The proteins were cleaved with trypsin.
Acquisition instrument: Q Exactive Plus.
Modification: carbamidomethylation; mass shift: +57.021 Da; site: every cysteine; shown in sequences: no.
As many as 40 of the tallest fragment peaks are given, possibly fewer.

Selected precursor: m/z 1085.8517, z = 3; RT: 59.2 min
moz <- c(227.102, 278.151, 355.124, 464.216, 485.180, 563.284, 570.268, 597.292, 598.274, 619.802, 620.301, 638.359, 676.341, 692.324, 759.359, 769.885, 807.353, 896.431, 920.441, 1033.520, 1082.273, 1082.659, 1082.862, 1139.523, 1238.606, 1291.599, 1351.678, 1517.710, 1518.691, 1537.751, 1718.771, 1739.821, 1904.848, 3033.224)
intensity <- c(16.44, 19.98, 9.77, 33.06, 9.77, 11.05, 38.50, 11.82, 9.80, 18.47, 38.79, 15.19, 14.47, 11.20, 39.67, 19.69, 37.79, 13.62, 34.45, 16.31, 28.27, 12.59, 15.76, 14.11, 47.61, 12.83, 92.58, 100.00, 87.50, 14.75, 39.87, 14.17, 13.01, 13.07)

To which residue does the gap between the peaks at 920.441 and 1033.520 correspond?
The difference is 113.079, which corresponds to leucine or isoleucine (L/I), residue mass 113.084.

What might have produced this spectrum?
{"KGQNPIEEQDVIWSNPEEELLDEVADMK": "99%"}

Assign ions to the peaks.
278.15 y2, 464.22 y4, 563.28 y5, 692.32 y6, 807.35 y7, 920.44 y8, 1033.52 y9, 1291.60 y11, 1517.71 y13, 759.36 y13 2+, 1718.77 y15, 1904.85 y16, 638.36 b6, 896.43 b8, 1139.52 b10, 570.27 b10 2+, 1238.61 b11, 619.80 b11 2+, 1351.68 b12, 676.34 b12 2+, 1537.75 b13, 227.10 int(PE)